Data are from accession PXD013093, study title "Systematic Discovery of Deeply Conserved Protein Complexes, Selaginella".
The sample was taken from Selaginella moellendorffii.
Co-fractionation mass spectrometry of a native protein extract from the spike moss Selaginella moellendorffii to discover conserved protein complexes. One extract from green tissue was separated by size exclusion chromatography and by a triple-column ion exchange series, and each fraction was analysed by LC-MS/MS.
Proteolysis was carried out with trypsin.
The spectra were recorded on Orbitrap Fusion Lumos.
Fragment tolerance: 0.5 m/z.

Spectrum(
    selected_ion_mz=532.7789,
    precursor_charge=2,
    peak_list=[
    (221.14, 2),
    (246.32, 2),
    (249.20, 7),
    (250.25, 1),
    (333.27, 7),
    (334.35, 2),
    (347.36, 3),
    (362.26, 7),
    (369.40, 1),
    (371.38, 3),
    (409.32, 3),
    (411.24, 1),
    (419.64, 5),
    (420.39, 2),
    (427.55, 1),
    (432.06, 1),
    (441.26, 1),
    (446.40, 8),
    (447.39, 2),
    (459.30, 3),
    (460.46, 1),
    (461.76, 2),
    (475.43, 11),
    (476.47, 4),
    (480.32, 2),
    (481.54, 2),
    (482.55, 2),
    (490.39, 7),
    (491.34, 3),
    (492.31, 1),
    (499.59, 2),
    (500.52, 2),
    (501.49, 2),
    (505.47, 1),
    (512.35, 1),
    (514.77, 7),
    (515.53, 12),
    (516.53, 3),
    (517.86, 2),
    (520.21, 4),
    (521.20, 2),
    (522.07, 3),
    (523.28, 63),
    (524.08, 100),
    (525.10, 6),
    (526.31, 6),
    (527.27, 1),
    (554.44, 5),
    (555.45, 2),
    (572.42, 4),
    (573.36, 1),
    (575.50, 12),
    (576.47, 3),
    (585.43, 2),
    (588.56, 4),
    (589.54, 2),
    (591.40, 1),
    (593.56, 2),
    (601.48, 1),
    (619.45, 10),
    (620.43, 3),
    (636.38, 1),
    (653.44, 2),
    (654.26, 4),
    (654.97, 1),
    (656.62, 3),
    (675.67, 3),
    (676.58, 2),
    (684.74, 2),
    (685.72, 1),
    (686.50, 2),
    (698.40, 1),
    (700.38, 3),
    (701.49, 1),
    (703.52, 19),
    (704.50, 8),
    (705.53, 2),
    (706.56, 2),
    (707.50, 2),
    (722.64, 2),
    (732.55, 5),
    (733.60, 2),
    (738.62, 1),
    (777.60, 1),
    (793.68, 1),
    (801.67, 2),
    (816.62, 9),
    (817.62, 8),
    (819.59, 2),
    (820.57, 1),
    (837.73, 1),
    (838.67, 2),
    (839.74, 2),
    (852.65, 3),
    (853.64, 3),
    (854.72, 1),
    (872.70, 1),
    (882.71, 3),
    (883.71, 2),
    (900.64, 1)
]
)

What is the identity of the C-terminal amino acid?
Arginine, written R.

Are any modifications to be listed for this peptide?
Yes. The peptide carries the following: cyclisation to pyroglutamate on the N-terminus.

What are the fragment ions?
524.08 parent-H2O²⁺, 703.52 y6, 575.50 y5, 619.45 b5, 816.62 y7, 704.50 y6 13C, 446.40 y4, 362.26 b3, 249.20 b2, 333.27 y3, 490.39 b4, 732.55 b6, 576.47 y5 13C, 620.43 b5 13C, 491.34 b4 13C, 819.59 b7, 733.60 b6 13C, 447.39 y4 13C, 820.57 b7 13C

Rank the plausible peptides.
[-17.0265]-QHIQELSAR (99%)

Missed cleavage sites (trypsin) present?
The peptide contains none.

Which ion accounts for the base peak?
The ion parent-H2O²⁺ gives the peak at m/z 524.08; it corresponds to the whole peptide after loss of water.